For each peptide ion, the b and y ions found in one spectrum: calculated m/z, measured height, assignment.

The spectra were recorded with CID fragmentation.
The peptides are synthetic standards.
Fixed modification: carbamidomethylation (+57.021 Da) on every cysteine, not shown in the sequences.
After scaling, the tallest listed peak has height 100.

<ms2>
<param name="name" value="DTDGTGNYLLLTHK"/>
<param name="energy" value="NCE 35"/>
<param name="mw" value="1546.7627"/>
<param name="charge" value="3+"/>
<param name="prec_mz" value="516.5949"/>
<mz_array>147.113 217.082 284.172 306.197 332.109 362.739 385.219 389.130 444.271 490.178 498.303 501.293 529.803 547.199 580.327 608.838 611.388 666.351 701.336 716.875 724.472 824.306 887.535 937.390 1050.474 1058.599</mz_array>
<intensity_array>0.06 7.17 0.22 0.51 1.54 0.39 1.15 1.55 0.35 8.74 7.86 2.15 7.17 0.08 7.24 30.27 1.63 100.00 0.70 0.35 0.32 0.10 0.13 0.03 0.11 0.04</intensity_array>
<ion>"y_1" "b_2" "y_2" "y_5 2+" "b_3" "y_6 2+" "y_3" "b_4" "y_7 2+" "b_5" "y_4" "y_8 2+" "y_9 2+" "b_6" "y_10 2+" "y_11 2+" "y_5" "y_12 2+" "b_13 2+" "y_13 2+" "y_6" "b_8" "y_7" "b_9" "b_10" "y_9"</ion>
</ms2>

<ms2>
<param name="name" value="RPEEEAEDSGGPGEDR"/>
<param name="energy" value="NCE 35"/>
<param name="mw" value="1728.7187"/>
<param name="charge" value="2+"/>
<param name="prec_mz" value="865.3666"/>
<mz_array>254.161 290.146 383.204 512.246 573.263 627.765 641.289 774.338 787.316 841.369 889.365 956.396 1043.428 1089.444 1100.449 1157.471 1218.487 1555.614 1573.625</mz_array>
<intensity_array>4.46 5.48 4.08 7.21 2.35 0.67 7.85 100.00 1.94 13.65 12.70 84.91 1.55 13.34 2.37 3.48 11.06 18.48 1.35</intensity_array>
<ion>"b_2" "y_2" "b_3" "b_4" "y_5" "b_12 2+" "b_5" "y_8" "y_15 2+" "b_7" "y_9" "b_8" "b_9" "y_11" "b_10" "b_11" "y_12" "b_15" "y_15"</ion>
</ms2>

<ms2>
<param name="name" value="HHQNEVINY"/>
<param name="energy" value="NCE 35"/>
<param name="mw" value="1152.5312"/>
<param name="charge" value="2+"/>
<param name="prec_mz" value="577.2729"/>
<mz_array>182.081 259.117 275.125 296.124 323.638 373.172 403.184 409.208 429.714 486.736 508.277 517.227 637.319 646.269 745.338 751.362 858.422 879.421 972.465 1016.480</mz_array>
<intensity_array>2.34 0.32 3.80 43.07 3.66 21.95 1.21 17.48 33.06 97.85 4.83 2.59 0.94 14.59 63.13 1.02 100.00 2.18 4.21 0.09</intensity_array>
<ion>"y_1" "b_4 2+" "b_2" "y_2" "b_5 2+" "b_6 2+" "b_3" "y_3" "b_7 2+" "b_8 2+" "y_4" "b_4" "y_5" "b_5" "b_6" "y_6" "b_7" "y_7" "b_8" "y_8"</ion>
</ms2>

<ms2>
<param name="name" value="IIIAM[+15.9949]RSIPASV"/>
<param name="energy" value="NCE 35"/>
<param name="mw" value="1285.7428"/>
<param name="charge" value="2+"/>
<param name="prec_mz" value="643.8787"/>
<mz_array>205.118 227.175 276.155 340.259 365.216 373.208 401.236 411.297 457.778 474.253 486.292 506.305 530.795 541.823 558.332 573.324 585.339 587.337 714.433 729.425 801.465 876.461 914.549 947.498 1011.602 1060.582 1082.639 1169.671 1173.666</mz_array>
<intensity_array>3.24 1.73 0.82 1.03 0.01 80.32 0.25 0.78 1.55 0.25 4.21 2.49 4.19 3.72 0.83 1.06 8.79 0.53 2.18 1.43 5.12 2.07 100.00 4.40 0.12 6.20 5.26 0.17 0.05</intensity_array>
<ion>"y_2" "b_2" "y_3" "b_3" "y_7 2+" "y_4" "b_7 2+" "b_4" "b_8 2+" "y_9 2+" "y_5" "b_9 2+" "y_10 2+" "b_10 2+" "b_5" "y_6" "b_11 2+" "y_11 2+" "b_6" "y_7" "b_7" "y_8" "b_8" "y_9" "b_9" "y_10" "b_10" "b_11" "y_11"</ion>
</ms2>

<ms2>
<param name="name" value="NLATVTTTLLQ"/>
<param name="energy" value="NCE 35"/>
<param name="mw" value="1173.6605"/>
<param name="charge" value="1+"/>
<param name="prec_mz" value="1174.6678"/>
<mz_array>373.245 400.219 474.292 499.287 575.340 600.335 676.388 701.383 775.456 802.430 876.504 915.515 947.541 1028.599 1060.625</mz_array>
<intensity_array>0.38 1.98 2.91 1.95 6.30 2.92 25.20 9.69 27.73 7.88 27.64 45.29 25.73 100.00 6.87</intensity_array>
<ion>"y_3" "b_4" "y_4" "b_5" "y_5" "b_6" "y_6" "b_7" "y_7" "b_8" "y_8" "b_9" "y_9" "b_10" "y_10"</ion>
</ms2>

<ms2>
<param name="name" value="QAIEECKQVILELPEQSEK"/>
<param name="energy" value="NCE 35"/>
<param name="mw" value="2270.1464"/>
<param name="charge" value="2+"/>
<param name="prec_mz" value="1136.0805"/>
<mz_array>363.187 442.230 491.246 571.272 593.322 600.308 620.289 717.341 721.371 731.303 770.933 826.440 830.425 850.948 859.398 915.469 959.468 979.991 987.456 998.506 1036.533 1063.028 1072.552 1086.525 1185.636 1199.609 1284.705 1312.693 1412.763 1441.736 1540.858 1554.820 1651.872 1700.889 1780.915 1829.931 1908.974 1958.974 1996.006</mz_array>
<intensity_array>2.81 1.88 7.61 6.73 0.14 0.71 2.54 100.00 0.72 2.03 1.77 2.34 73.78 13.72 3.43 13.01 40.16 9.44 2.75 1.20 8.97 7.76 70.75 11.05 48.85 12.24 21.51 9.27 21.20 15.49 6.86 22.13 0.55 7.35 1.05 3.42 1.22 1.77 0.30</intensity_array>
<ion>"y_3" "b_4" "y_4" "b_5" "y_10 2+" "b_10 2+" "y_5" "y_6" "b_12 2+" "b_6" "y_13 2+" "b_14 2+" "y_7" "y_14 2+" "b_7" "y_15 2+" "y_8" "y_16 2+" "b_8" "b_17 2+" "y_17 2+" "b_18 2+" "y_9" "b_9" "y_10" "b_10" "y_11" "b_11" "y_12" "b_12" "y_13" "b_13" "b_14" "y_14" "b_15" "y_15" "b_16" "y_16" "b_17"</ion>
</ms2>

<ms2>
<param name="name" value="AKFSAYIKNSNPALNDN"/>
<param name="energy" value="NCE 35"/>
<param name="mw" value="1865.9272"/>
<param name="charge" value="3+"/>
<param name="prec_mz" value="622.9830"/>
<mz_array>200.139 248.088 253.142 347.208 362.131 391.216 434.240 455.263 475.215 505.277 512.285 543.762 546.252 555.801 600.304 612.822 643.305 661.349 668.340 681.836 696.867 717.355 753.409 757.348 760.871 781.424 810.431 834.405 844.380 867.944 898.452 909.519 958.422 1023.562 1086.517 1110.594 1199.601 1224.637 1362.665 1433.702 1520.734</mz_array>
<intensity_array>1.15 5.19 0.23 1.19 10.69 1.74 1.18 3.44 7.71 3.89 4.62 7.84 3.20 9.23 7.13 53.71 25.37 2.10 6.23 3.34 22.92 2.72 83.40 4.43 1.41 16.97 52.69 4.14 1.68 100.00 0.67 0.49 5.78 0.11 1.34 0.15 0.05 0.12 0.03 0.03 0.03</intensity_array>
<ion>"b_2" "y_2" "b_5 2+" "b_3" "y_3" "b_7 2+" "b_4" "b_8 2+" "y_4" "b_5" "b_9 2+" "y_10 2+" "y_5" "b_10 2+" "y_11 2+" "b_11 2+" "y_6" "b_12 2+" "b_6" "y_12 2+" "b_13 2+" "y_13 2+" "b_14 2+" "y_7" "y_14 2+" "b_7" "b_15 2+" "y_15 2+" "y_8" "b_16 2+" "y_16 2+" "b_8" "y_9" "b_9" "y_10" "b_10" "y_11" "b_11" "y_12" "y_13" "y_14"</ion>
</ms2>

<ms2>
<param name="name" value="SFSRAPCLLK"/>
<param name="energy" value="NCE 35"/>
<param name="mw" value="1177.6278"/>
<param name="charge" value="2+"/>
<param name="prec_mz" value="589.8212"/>
<mz_array>235.108 260.197 275.143 322.140 323.669 351.204 373.281 403.684 429.255 460.226 472.771 478.241 516.768 533.312 546.305 549.278 630.364 646.331 701.401 806.361 857.503 919.445 944.535 1032.530 1091.603</mz_array>
<intensity_array>2.85 15.15 1.70 1.22 1.02 0.42 6.40 8.65 2.10 32.50 12.07 12.98 13.15 5.09 4.32 14.94 15.28 1.91 11.86 23.16 1.75 81.84 11.65 100.00 0.11</intensity_array>
<ion>"b_2" "y_2" "b_5 2+" "b_3" "b_6 2+" "y_6 2+" "y_3" "b_7 2+" "y_7 2+" "b_8 2+" "y_8 2+" "b_4" "b_9 2+" "y_4" "y_9 2+" "b_5" "y_5" "b_6" "y_6" "b_7" "y_7" "b_8" "y_8" "b_9" "y_9"</ion>
</ms2>

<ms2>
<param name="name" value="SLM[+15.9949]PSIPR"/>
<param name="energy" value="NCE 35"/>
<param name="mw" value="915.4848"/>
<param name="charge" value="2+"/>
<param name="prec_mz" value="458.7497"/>
<mz_array>175.119 201.123 272.172 285.174 348.159 358.692 385.256 415.234 445.212 472.288 532.244 569.341 645.328 716.376 742.380 829.460</mz_array>
<intensity_array>0.94 6.74 12.42 0.36 16.06 97.02 1.88 1.48 0.55 1.40 0.76 100.00 6.44 17.77 0.44 0.04</intensity_array>
<ion>"y_1" "b_2" "y_2" "y_5 2+" "b_3" "y_6 2+" "y_3" "y_7 2+" "b_4" "y_4" "b_5" "y_5" "b_6" "y_6" "b_7" "y_7"</ion>
</ms2>

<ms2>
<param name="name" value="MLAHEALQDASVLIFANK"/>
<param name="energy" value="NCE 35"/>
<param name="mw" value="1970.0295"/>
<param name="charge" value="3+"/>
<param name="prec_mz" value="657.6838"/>
<mz_array>227.118 240.134 245.132 261.156 296.676 316.169 327.157 332.193 353.218 383.699 402.753 446.269 447.729 453.228 479.261 481.787 505.242 539.301 540.761 582.270 584.277 592.345 603.330 633.811 653.308 690.353 695.390 705.429 746.895 766.392 804.498 828.441 855.948 863.960 891.530 894.450 912.969 962.567 1009.477 1077.594 1080.514 1167.546 1205.652 1266.615 1379.699 1492.783</mz_array>
<intensity_array>2.67 0.61 3.47 13.92 0.91 0.87 0.90 19.42 1.75 2.77 5.78 3.46 10.46 1.07 72.80 3.12 19.65 2.65 61.08 8.67 44.02 85.45 23.16 54.79 0.32 94.14 3.83 95.80 100.00 12.19 24.30 2.40 14.76 2.96 35.01 9.35 8.69 4.83 3.71 5.88 3.81 3.99 0.24 3.49 2.22 0.22</intensity_array>
<ion>"b_4 2+" "y_4 2+" "b_2" "y_2" "y_5 2+" "b_3" "b_6 2+" "y_3" "y_6 2+" "b_7 2+" "y_7 2+" "y_8 2+" "b_8 2+" "b_4" "y_4" "y_9 2+" "b_9 2+" "y_10 2+" "b_10 2+" "b_5" "b_11 2+" "y_5" "y_11 2+" "b_12 2+" "b_6" "b_13 2+" "y_13 2+" "y_6" "b_14 2+" "b_7" "y_7" "y_15 2+" "b_16 2+" "y_16 2+" "y_8" "b_8" "b_17 2+" "y_9" "b_9" "y_10" "b_10" "b_11" "y_11" "b_12" "b_13" "b_14"</ion>
</ms2>